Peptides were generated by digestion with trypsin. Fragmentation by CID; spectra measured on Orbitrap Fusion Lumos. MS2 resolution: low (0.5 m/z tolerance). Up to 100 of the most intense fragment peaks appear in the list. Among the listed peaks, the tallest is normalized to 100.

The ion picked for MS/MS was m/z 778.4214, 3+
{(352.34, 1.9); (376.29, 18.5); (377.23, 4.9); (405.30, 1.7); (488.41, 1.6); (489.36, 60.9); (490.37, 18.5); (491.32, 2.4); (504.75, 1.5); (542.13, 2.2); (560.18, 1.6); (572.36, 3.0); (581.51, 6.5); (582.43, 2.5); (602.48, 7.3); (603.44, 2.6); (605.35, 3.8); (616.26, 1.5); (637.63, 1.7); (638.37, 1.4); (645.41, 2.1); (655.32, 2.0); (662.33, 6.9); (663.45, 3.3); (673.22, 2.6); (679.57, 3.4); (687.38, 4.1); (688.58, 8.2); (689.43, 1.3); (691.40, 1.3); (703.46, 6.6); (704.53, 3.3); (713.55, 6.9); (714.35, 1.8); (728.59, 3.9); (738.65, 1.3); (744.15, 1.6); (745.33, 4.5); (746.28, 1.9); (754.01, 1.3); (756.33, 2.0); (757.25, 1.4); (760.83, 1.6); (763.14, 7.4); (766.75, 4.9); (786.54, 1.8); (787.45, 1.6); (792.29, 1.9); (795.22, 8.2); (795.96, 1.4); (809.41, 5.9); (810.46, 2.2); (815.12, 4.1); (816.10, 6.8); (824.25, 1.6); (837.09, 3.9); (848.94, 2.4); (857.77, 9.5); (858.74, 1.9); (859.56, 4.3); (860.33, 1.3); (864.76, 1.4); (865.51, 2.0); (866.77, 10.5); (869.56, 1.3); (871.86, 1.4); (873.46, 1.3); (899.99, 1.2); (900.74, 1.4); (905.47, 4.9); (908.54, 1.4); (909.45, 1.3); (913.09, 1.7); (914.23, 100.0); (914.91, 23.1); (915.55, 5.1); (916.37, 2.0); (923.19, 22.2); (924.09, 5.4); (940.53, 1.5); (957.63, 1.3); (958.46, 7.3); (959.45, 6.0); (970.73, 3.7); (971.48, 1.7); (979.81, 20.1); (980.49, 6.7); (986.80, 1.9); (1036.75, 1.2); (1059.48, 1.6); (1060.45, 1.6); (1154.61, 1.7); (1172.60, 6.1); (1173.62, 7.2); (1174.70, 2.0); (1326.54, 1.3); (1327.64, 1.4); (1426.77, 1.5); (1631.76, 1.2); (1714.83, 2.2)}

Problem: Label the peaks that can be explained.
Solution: 376.29 = y_1 +K[+229.1629], 489.36 = y_2 +L, 602.48 = y_3 +I, 703.46 = y_4 +T, 581.51 = y_9^2, 688.58 = y_11^2 +TI, 795.22 = y_13^2 +DV, 687.38 = b_6, 958.46 = b_9 +GDV, 1059.48 = b_10 +T, 1172.60 = b_11 +I, 866.77 = b_17^2, 923.19 = b_18^2 +I, 979.81 = b_19^2 +L, 679.57 = y_11-H2O^2, 1714.83 = b_17-NH3, 914.23 = b_18-H2O^2, 857.77 = b_17-H2O^2 or b_17-NH3^2, 377.23 = y_1 M+1, 490.37 = y_2 M+1, 603.44 = y_3 M+1, 704.53 = y_4 M+1

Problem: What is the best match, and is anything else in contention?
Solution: MLVDDIGDVTITNDGATILK[+229.1629] (0.99)

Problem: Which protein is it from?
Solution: T-complex protein 1 subunit alpha (TCP1, P17987), residues 44 to 63.

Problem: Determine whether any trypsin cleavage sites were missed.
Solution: Count: 0.

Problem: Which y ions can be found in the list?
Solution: y1, y2, y3, y4, y9, y11 and y13.

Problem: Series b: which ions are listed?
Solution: b6, b9, b10, b11, b17, b18 and b19.